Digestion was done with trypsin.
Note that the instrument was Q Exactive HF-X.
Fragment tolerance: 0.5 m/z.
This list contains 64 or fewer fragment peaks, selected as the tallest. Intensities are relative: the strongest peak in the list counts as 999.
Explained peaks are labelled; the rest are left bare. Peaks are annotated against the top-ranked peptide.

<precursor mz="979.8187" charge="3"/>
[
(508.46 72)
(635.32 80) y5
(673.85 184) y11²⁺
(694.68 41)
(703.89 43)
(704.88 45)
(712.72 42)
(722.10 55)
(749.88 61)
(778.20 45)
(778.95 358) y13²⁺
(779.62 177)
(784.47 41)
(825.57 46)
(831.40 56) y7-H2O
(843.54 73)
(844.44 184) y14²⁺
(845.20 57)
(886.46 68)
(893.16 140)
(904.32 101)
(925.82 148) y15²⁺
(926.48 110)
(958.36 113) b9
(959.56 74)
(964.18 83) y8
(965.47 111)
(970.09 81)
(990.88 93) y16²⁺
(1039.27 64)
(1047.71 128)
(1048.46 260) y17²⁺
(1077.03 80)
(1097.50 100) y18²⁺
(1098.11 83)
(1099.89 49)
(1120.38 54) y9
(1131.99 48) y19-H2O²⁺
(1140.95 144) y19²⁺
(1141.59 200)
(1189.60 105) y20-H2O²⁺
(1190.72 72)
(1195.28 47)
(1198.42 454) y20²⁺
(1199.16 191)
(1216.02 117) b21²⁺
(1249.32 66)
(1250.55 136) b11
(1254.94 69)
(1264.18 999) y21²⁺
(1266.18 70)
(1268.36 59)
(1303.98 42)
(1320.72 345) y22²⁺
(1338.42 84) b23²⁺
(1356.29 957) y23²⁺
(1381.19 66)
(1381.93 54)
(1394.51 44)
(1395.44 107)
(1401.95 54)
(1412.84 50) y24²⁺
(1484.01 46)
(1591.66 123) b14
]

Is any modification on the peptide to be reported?
No reportable modification.

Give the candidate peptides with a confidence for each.
ILALMDSVDEYMPLPERDVDKPFLM
Conf.: very high, 99%

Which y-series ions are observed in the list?
y5, y8, y9, y11, y13, y14, y15, y16, y17, y18, y19, y20, y21, y22, y23 and y24.

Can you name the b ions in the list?
b9, b11, b14, b21 and b23.

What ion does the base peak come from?
The peak at m/z 1264.18 is the ion y21²⁺, which here means the last 21 residues (MDSVDEYMPLPERDVDKPFLM), charge 2+.

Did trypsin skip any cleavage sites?
1, C-terminal to R17.